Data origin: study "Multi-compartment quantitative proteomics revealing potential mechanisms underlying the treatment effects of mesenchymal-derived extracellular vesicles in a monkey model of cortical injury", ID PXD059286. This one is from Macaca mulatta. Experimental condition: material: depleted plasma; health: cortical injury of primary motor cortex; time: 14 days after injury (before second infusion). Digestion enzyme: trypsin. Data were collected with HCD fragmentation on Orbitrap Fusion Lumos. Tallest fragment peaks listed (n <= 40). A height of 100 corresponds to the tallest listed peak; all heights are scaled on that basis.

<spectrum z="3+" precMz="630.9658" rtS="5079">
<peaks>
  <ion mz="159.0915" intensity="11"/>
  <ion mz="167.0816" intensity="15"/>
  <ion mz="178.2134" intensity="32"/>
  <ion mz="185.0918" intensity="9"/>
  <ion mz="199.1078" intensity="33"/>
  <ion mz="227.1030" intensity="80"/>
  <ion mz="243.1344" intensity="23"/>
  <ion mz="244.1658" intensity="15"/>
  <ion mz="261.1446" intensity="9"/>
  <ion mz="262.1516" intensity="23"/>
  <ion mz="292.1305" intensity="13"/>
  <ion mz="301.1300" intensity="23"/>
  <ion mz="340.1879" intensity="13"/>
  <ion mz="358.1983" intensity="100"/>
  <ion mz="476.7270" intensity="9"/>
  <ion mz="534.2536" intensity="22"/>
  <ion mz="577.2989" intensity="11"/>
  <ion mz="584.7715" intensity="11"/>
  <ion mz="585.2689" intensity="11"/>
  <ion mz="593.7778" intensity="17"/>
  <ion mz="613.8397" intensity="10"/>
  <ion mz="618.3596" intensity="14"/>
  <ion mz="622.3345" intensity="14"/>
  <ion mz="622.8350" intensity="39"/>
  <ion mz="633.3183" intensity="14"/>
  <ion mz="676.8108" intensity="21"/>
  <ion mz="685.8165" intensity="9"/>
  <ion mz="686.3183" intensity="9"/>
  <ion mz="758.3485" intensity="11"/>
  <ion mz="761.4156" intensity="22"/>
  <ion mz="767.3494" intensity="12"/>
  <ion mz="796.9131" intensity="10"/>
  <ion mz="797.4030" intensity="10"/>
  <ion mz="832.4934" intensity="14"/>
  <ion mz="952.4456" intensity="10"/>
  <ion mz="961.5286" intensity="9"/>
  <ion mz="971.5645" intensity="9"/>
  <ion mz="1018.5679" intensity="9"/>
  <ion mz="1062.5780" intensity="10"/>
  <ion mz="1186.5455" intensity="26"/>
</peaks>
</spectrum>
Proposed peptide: NKGNHC(+57.02)GIASFPSYPEI (90%)
PTMs: carbamidomethylation on C6
Theoretical neutral mass: 1889.8730 Da
Precursor error: +1.3 ppm
Explained intensity: 38%
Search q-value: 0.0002
Order not fixed by the main ion series: N1-A9, S10-F11, P12-S13, E16-I17
Peak labels: 358.20 (y3), 1186.55 (b11), 243.13 (y2-H2O), 676.81 (b13-H2O²⁺), 593.78 (b11²⁺), 340.19 (y3-H2O), 767.35 (b14²⁺), 585.27 (b11-NH3²⁺), 584.77 (b11-H2O²⁺), 758.35 (b14-H2O²⁺), 952.45 (b9), 261.14 (y2), 686.32 (b13²⁺ M+1), 685.82 (b13²⁺), 476.73 (b9²⁺)